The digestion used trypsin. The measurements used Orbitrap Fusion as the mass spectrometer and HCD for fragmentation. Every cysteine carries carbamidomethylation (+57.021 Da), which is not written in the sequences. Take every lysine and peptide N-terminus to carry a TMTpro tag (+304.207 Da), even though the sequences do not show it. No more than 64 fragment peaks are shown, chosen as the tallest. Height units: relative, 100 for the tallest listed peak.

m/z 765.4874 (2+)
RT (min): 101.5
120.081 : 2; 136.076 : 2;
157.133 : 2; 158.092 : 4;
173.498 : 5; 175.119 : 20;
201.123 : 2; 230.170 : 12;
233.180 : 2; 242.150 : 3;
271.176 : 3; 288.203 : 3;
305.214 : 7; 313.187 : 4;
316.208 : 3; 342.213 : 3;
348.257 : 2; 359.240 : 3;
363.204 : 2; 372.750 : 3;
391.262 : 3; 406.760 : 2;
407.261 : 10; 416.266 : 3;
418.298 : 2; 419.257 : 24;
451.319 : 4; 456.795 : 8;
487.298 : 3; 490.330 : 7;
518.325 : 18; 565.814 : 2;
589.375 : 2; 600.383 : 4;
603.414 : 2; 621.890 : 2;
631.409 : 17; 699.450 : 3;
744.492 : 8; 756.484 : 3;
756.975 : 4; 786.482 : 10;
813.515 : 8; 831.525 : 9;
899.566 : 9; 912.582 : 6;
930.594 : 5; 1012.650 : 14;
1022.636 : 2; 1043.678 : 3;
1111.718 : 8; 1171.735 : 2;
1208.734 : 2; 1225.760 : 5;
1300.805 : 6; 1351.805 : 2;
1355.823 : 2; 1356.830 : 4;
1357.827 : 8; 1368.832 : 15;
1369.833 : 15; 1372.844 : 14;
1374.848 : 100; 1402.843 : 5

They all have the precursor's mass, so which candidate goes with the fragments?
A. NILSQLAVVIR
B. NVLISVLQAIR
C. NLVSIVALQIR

The answer is B, NVLISVLQAIR. b and y ions matched to peaks: 4 for A, 18 for B and 11 for C.

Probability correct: 0.99
Peaks accounted for:
* 158.092 = y1-NH3
* 175.119 = y1
* 201.123 = internal IS
* 242.150 = internal LQ
* 271.176 = y2-NH3
* 288.203 = y2
* 305.214 = tag ion
* 313.187 = internal LQA
* 342.213 = y3-NH3
* 359.240 = y3
* 391.262 = a1
* 419.257 = b1
* 487.298 = y4
* 490.330 = a2
* 518.325 = b2
* 600.383 = y5
* 603.414 = a3
* 631.409 = b3
* 699.450 = y6
* 744.492 = b4
* 756.484 = p-H2O++
* 756.975 = p-NH3++
* 786.482 = y7
* 813.515 = b5-H2O
* 831.525 = b5
* 899.566 = y8
* 912.582 = b6-H2O
* 930.594 = b6
* 1012.650 = y9
* 1043.678 = b7
* 1111.718 = y10
* 1171.735 = b8